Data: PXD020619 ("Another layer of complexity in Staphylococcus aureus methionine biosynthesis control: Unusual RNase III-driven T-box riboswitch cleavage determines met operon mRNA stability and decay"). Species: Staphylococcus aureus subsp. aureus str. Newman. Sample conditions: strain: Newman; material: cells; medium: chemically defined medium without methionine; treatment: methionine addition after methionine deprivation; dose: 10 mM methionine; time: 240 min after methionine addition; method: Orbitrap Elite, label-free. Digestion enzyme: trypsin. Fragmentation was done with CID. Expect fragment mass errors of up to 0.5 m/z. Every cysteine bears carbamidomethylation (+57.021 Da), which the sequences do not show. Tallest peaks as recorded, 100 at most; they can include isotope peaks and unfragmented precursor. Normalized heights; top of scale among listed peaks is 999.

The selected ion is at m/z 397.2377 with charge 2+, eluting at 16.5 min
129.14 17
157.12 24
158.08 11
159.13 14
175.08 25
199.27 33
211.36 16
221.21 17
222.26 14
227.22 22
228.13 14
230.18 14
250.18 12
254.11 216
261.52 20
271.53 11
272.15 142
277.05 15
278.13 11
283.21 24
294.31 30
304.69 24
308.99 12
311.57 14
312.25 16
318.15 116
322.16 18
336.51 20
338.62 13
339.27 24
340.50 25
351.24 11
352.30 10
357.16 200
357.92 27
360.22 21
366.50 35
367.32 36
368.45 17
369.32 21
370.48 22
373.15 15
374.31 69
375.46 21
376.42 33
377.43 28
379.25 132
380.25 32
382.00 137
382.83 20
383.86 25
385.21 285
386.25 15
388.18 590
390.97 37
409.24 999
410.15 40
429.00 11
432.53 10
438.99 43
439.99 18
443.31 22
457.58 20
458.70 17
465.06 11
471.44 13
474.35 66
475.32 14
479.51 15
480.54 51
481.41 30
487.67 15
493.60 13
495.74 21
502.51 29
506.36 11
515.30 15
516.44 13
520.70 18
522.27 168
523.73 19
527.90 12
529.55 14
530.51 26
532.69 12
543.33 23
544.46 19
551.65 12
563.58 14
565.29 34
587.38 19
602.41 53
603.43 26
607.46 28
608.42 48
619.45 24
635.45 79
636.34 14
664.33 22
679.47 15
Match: GTLIPHR 0.99
PTMs: none
Molecular formula: C35H60N12O9
Theoretical neutral mass: 792.4606 Da
Intensity explained: 59%
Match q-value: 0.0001
Taxon: Staphylococcus aureus
Stretches of unproven order: G1-T2, P5-H6
Identified fragments:
- 157.12: y1-H2O
- 175.08: y1
- 254.11: b3-H2O
- 272.15: b3
- 318.15: y5(2+)
- 357.16: a4
- 367.32: b4-H2O
- 385.21: b4
- 386.25: b4 13C
- 388.18: parent-H2O(2+)
- 409.24: y3
- 410.15: y3 13C
- 522.27: y4
- 619.45: b6
- 635.45: y5
- 636.34: y5 13C